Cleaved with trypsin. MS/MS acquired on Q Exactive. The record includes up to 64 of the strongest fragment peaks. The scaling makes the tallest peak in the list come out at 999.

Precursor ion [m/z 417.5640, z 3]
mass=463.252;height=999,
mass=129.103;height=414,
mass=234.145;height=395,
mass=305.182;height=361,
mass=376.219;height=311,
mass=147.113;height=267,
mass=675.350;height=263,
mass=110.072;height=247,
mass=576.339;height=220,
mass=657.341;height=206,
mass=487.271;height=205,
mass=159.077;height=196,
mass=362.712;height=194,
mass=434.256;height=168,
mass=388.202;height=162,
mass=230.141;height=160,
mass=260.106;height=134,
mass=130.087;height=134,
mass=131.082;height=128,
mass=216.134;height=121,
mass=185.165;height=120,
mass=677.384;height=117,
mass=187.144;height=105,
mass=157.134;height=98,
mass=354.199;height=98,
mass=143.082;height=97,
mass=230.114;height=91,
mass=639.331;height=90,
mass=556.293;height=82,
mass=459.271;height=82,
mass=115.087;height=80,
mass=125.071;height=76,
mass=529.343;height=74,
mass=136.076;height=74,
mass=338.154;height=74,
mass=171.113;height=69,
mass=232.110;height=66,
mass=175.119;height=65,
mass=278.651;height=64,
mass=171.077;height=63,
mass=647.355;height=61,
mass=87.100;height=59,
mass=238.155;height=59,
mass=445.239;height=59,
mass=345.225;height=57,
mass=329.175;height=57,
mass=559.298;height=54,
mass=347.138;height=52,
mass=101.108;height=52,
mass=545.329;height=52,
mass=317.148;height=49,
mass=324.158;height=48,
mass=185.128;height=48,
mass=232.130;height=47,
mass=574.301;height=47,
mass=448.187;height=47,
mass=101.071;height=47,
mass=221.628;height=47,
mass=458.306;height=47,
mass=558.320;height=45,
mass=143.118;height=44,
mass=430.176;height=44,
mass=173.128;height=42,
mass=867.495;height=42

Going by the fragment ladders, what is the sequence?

For the precursor at m/z 417.5640 in charge state 3+, the neutral mass is 1249.670 Da.

y ladder, read from the C-terminal end, beginning with water plus a proton (19.018):
y1 147.113: +128.095 = K
y2 234.145: +87.032 = S
y3 305.182: +71.037 = A
y4 376.219: +71.037 = A
y5 463.252: +87.033 = S
y6 576.339: +113.087 = L/I
y7 677.384: +101.045 = T
Subtracting the last y ion from MH+: 573.29 = a stretch of undetermined residues

In the b series, reading runs from the N-terminus and begins at a proton (1.007):
b 388.202: +387.195 = a stretch of undetermined residues
b 487.271: +99.069 = V
b 574.301: +87.030 = S
b 675.350: +101.049 = T

Combined: <gap 387.195>VSTLSAASK. These steps give only the mass of each gap. L stands for leucine or isoleucine, which have the same mass.

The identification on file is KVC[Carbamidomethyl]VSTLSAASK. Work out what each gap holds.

KVC[Carbamidomethyl] weighs 387.194, for the gap of 387.195.
The whole peptide comes to 1249.670 Da, against 1249.670 measured.

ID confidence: very strong, 99%
Ion assignments: 101.11 a1, 115.09 int AA-CO, 129.10 y1-H2O, 130.09 y1-NH3, 131.08 int SA-CO, 143.08 int AA, 147.11 y1, 159.08 int SA, 216.13 y2-H2O, 230.11 int SAA, 232.11 int VC[Carbamidomethyl]-CO, 232.13 y5++, 234.15 y2, 260.11 int VC[Carbamidomethyl], 278.65 b5-H2O++, 305.18 y3, 317.15 int SAAS, 329.18 b6-H2O++, 347.14 int C[Carbamidomethyl]VS, 376.22 y4, 388.20 b3, 445.24 y5-H2O, 448.19 int C[Carbamidomethyl]VST, 459.27 a4, 463.25 y5, 487.27 b4, 556.29 b5-H2O, 558.32 y6-H2O, 574.30 b5, 576.34 y6, 647.36 a6, 657.34 b6-H2O, 675.35 b6, 677.38 y7